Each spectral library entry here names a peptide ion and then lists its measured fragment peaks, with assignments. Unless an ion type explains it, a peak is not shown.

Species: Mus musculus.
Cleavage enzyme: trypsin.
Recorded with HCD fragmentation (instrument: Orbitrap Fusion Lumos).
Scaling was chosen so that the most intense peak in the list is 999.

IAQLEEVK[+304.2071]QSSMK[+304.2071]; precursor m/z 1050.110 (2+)
101.071 300 Q immonium
185.128 189 b(2)
200.103 138 internal-AQ
305.215 552 intact tag
313.187 999 b(3)
442.232 182 internal-AQLE
451.320 775 y(1)
555.316 176 b(5)
582.362 409 y(2)
658.898 364 y(6)++
669.392 607 y(3)
684.360 213 b(6)
708.429 189 y(7)++
756.427 829 y(4)
772.955 377 y(8)++
837.471 228 y(9)++
884.483 663 y(5)
894.016 314 y(10)++
1215.725 578 b(8)
1316.784 516 y(6)
1343.795 250 b(9)
1415.853 209 y(7)
1430.811 321 b(10)
Confidence in the match: 0.99

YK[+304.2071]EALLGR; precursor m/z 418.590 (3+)
102.055 127 E immonium
112.087 23 R-NH3 immonium
136.076 999 Y immonium
157.134 45 internal-AL-CO
158.093 79 y(1)-NH3
173.092 61 internal-EA-CO
175.119 176 y(1)
183.077 30 internal-EA-H2O
185.129 41 internal-AL
199.181 46 internal-LL-CO
201.087 84 internal-EA
215.114 110 y(2)-NH3
227.176 23 internal-LL
232.141 227 y(2)
298.690 20 b(2)++
305.215 773 intact tag
314.172 41 internal-EAL
328.198 92 y(3)-NH3
345.225 321 y(3)
363.212 25 b(3)++
441.282 25 y(4)-NH3
458.309 343 y(4)
529.347 298 y(5)
545.850 87 y(7)++
562.353 55 internal-K[+304.2071]E
579.346 36 b(2)-NH3
596.374 224 b(2)
615.376 19 internal-K[+304.2071]EA-H2O
633.391 38 internal-K[+304.2071]EA
640.379 89 y(6)-H2O
658.389 284 y(6)
725.416 30 b(3)
Confidence in the match: 0.99

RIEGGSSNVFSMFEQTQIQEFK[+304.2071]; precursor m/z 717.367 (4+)
101.071 86 Q immonium
104.053 81 M immonium
120.081 730 F immonium
212.103 81 internal-QT-H2O
219.080 43 internal-SM
230.114 149 internal-QT
235.108 51 internal-FS
240.098 80 internal-EQ-H2O
242.150 66 internal-QI
249.124 52 internal-FE-CO
258.109 116 internal-EQ
277.119 119 internal-FE
299.698 77 y(2)++
305.214 45 intact tag
340.162 53 internal-QTQ-H2O
358.172 45 internal-QTQ
366.148 49 internal-FSM
392.192 69 b(8)-H2O++
399.235 66 b(3)
401.197 55 b(8)++
405.177 98 internal-FEQ
419.243 106 y(4)-H2O++
450.730 180 b(9)++
451.320 740 y(1)
513.279 71 b(5)
558.776 53 b(11)-H2O++
567.782 52 b(11)++
582.296 55 b(6)-H2O
598.389 639 y(2)
600.310 140 b(6)
669.333 95 b(7)-H2O
687.343 124 b(7)
709.422 99 y(3)-H2O
727.432 482 y(3)
773.391 111 a(8)
801.386 999 b(8)
837.481 88 y(4)-H2O
838.464 190 y(4)-NH3
855.493 400 y(4)
872.460 370 a(9)
900.455 554 b(9)
968.575 178 y(5)
1019.527 82 a(10)
1047.525 138 b(10)
1096.637 53 y(6)
1106.560 39 a(11)
1116.545 175 b(11)-H2O
1134.556 133 b(11)
1197.681 65 y(7)
1237.601 59 a(12)
1265.596 115 b(12)
Confidence in the match: 0.99